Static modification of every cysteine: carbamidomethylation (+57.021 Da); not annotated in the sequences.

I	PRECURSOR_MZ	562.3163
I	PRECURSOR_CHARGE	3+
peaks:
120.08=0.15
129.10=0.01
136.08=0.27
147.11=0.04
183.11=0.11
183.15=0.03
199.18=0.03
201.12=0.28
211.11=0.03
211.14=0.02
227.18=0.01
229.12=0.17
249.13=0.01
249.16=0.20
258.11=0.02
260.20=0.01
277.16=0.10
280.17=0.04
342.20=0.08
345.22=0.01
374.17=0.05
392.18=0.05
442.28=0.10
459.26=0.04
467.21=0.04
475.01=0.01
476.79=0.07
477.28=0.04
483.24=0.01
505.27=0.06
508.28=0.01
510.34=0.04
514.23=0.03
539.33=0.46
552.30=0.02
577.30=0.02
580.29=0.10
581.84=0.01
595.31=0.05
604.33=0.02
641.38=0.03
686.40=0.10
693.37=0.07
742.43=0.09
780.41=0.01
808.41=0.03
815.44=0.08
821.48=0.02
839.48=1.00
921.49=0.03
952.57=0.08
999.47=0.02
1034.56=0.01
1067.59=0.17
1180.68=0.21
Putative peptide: EVYILDLPTMHILK 99%
Mods: none
Elemental formula: C79H129N17O21S
Monoisotopic mass: 1683.9270 Da
Mass error: +0.1 ppm
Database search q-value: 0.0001
Organism: Trichoplusia ni
Observed mass: 1683.927 Da
Peak labels: 129.10 is y1-H2O, 136.08 is Imm-Y, 147.11 is y1, 183.15 is internal LP-CO, 199.18 is internal IL-CO, 201.12 is a2, 211.11 is b2-H2O, 211.14 is internal LP, 227.18 is internal IL, 229.12 is b2, 249.16 is internal YI-CO, 260.20 is y2, 277.16 is internal YI, 342.20 is internal ILD, 374.17 is b3-H2O, 392.18 is b3, 467.21 is internal PTMH, 476.79 is y8(2+), 483.24 is internal TMHI, 505.27 is b4, 510.34 is y4, 580.29 is internal PTMHI, 581.84 is y10-H2O(2+), 641.38 is y5, 693.37 is internal PTMHIL, 742.43 is y6, 821.48 is y7-H2O, 839.48 is y7, 952.57 is y8, 1067.59 is y9, 1180.68 is y10

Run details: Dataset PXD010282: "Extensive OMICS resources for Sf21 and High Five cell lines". Species listed for the study: Spodoptera frugiperda and Trichoplusia ni. Proteins were cut into peptides with trypsin. The peak lists were processed by MaxQuant, which moves fragments of known charge to their 1+ m/z.